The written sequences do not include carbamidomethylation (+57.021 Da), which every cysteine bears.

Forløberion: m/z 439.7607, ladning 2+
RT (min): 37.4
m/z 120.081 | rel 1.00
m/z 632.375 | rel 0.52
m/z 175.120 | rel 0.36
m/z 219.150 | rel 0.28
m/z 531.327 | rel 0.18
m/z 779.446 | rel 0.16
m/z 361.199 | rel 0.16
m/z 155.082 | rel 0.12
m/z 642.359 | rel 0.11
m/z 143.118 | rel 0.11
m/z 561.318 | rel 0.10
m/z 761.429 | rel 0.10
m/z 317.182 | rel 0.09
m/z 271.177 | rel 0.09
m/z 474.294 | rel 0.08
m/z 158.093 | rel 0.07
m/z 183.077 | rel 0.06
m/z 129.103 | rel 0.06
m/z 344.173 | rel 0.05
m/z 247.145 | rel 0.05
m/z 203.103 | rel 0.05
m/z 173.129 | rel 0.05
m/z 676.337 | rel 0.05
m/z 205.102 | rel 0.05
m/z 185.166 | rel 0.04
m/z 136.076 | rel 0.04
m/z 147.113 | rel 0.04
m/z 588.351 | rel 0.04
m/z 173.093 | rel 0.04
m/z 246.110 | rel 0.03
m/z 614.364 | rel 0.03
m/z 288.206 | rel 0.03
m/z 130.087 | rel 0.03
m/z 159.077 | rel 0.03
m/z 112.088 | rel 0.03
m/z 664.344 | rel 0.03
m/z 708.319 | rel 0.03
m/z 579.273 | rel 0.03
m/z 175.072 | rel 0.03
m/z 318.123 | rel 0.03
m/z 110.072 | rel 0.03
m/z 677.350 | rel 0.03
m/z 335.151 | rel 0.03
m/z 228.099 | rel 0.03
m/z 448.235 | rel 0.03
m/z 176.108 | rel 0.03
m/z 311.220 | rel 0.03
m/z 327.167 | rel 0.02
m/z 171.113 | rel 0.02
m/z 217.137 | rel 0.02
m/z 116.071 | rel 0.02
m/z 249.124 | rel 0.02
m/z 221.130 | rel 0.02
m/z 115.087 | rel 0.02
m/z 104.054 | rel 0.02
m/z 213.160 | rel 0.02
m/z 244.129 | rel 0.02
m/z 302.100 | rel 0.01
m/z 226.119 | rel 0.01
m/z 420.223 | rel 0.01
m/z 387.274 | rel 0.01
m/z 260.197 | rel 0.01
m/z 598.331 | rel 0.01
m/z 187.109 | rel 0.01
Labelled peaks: 112.088 -> imm. R-NH3; 120.081 -> imm. F; 158.093 -> y1-NH3; 159.077 -> internal TG; 175.120 -> y1; 185.166 -> internal VL-CO; 187.109 -> internal SV; 213.160 -> internal VL; 219.150 -> a2; 221.130 -> internal FT-CO; 226.119 -> internal GSV-H2O; 228.099 -> internal TGS-H2O; 244.129 -> internal GSV; 246.110 -> internal TGS; 247.145 -> b2; 249.124 -> internal FT; 271.177 -> y2-NH3; 288.206 -> y2; 387.274 -> y3; 531.327 -> y5; 614.364 -> y6-H2O; 632.375 -> y6; 761.429 -> y7-H2O; 779.446 -> y7
Call: VFTGSVLR [near certain, 99%]
Mods: none | Chemical formula: C40H67N11O11 | Calculated mass: 877.5022 Da | Matched intensity: 63% | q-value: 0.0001 | Protein: Putative lipopolysaccharide transport protein B: ATP-binding component of ABC superfamily (lptB, A0A0B7GXN9) | Residues the ladder does not order: G4-S5

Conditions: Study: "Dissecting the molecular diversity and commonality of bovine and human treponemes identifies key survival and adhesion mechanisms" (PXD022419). The digesting enzyme was trypsin. The data come from Q Exactive.